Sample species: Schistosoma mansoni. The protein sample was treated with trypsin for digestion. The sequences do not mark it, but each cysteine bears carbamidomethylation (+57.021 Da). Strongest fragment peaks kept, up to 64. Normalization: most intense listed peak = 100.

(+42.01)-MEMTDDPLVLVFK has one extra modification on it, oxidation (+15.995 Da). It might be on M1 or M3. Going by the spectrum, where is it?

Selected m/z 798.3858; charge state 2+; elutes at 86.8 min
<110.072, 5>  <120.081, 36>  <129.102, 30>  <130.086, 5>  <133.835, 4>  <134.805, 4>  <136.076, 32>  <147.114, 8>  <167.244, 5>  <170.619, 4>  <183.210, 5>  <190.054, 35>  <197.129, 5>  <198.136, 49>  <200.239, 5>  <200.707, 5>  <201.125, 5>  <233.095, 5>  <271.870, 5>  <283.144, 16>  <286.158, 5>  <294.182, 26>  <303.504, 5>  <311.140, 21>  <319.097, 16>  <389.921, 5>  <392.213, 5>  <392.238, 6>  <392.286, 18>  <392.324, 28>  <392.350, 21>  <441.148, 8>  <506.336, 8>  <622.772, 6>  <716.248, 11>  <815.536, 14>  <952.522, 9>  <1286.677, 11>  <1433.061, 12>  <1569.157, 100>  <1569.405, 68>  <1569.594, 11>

b1 at 190.054 and b2 at 319.097 will fit M1 but will not fit M3. The site turns out to be M1: (+42.01)-M(+15.99)EMTDDPLVLVFK.

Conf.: 99%
Marked peaks:
| m/z | ion |
|---|---|
| 147.114 | y1 |
| 294.182 | y2 |
| 506.336 | y4 |
| 815.536 | y7 |
| 190.054 | b1 |
| 319.097 | b2 |
| 129.102 | y1-H2O |
| 130.086 | y1-NH3 |
| 120.081 | F immonium |